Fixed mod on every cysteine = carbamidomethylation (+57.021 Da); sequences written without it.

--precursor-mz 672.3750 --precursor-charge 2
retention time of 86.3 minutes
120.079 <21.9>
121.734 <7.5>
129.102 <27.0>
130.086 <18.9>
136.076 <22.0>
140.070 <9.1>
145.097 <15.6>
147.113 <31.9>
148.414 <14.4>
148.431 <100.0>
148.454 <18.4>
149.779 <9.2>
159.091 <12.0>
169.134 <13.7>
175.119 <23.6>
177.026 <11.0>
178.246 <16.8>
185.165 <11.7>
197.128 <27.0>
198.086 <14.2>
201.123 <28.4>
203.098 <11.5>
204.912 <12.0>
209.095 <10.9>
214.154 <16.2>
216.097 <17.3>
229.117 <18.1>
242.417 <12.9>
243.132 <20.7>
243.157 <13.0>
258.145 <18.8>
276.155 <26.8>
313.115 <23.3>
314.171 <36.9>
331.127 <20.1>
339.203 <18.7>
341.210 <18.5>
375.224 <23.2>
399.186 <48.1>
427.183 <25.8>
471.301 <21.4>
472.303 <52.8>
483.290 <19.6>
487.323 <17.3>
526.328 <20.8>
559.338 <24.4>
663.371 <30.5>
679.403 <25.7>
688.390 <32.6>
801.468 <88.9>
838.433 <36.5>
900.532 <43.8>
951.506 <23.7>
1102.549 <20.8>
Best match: QSDLVLEAIVEK
Match probability: 0.99
Modifications: none | Elemental formula: C59H102N14O21 | Monoisotopic mass: 1342.7344 Da | Mass error: +0.8 ppm | Matched intensity: 43% | Neutral mass: 1342.735 Da
Annotation: y1-H2O 129.102, y1-NH3 130.086, y1 147.113, b2-H2O 198.086, b2 216.097, y2-H2O 258.145, y2 276.155, b3-H2O 313.115, LEA internal 314.171, b3 331.127, y3 375.224, b4-NH3 427.183, y5 559.338, parent-H2O^2+ 663.371, y6 688.390, y7 801.468, b8-H2O 838.433, y8 900.532, b9-H2O 951.506

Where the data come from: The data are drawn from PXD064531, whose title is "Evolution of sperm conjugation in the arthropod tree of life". Digestion of the proteins employed trypsin. Mass spectrometer used: Orbitrap Fusion Lumos.